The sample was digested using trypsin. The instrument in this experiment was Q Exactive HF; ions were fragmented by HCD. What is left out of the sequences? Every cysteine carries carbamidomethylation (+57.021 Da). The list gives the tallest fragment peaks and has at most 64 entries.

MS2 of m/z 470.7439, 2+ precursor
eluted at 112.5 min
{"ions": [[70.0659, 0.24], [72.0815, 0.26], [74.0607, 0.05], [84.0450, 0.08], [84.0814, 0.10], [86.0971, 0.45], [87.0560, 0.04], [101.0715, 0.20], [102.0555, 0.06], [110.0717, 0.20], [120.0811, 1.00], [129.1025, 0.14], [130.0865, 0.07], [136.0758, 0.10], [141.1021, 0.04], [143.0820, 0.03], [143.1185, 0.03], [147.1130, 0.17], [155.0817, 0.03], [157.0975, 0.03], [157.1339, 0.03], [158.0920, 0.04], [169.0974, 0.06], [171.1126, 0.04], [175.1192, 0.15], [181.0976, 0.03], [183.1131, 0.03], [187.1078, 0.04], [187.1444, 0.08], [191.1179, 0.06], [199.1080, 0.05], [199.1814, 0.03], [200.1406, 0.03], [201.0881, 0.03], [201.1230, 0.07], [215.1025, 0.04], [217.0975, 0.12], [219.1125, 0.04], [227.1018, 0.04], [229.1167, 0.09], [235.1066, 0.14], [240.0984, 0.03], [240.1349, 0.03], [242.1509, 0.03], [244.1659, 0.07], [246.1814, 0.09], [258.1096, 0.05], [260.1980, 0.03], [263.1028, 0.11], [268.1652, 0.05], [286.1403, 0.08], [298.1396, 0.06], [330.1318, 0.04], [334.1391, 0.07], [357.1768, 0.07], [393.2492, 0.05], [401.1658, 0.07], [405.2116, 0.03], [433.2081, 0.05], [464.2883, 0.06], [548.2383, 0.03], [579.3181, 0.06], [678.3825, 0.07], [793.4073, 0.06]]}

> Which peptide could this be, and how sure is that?
* FDVDAFVK: 0.99

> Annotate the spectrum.
72.0815 -> imm. V, 84.0814 -> imm. K-NH3, 120.0811 -> imm. F, 129.1025 -> y1-H2O, 130.0865 -> y1-NH3, 147.1130 -> y1, 235.1066 -> a2, 246.1814 -> y2, 263.1028 -> b2, 286.1403 -> int VDA, 330.1318 -> int DVD, 334.1391 -> int DAF, 393.2492 -> y3, 401.1658 -> int DVDA, 433.2081 -> int VDAF, 464.2883 -> y4, 548.2383 -> b5, 579.3181 -> y5, 678.3825 -> y6, 793.4073 -> y7

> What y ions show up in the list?
y1, y2, y3, y4, y5, y6 and y7.

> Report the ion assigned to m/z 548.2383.
The m/z 548.2383 peak is b5, meaning the first 5 residues (FDVDA), charge 1+.

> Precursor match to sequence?
Referenced to the computed m/z of 470.7424, the error is +3.3 ppm.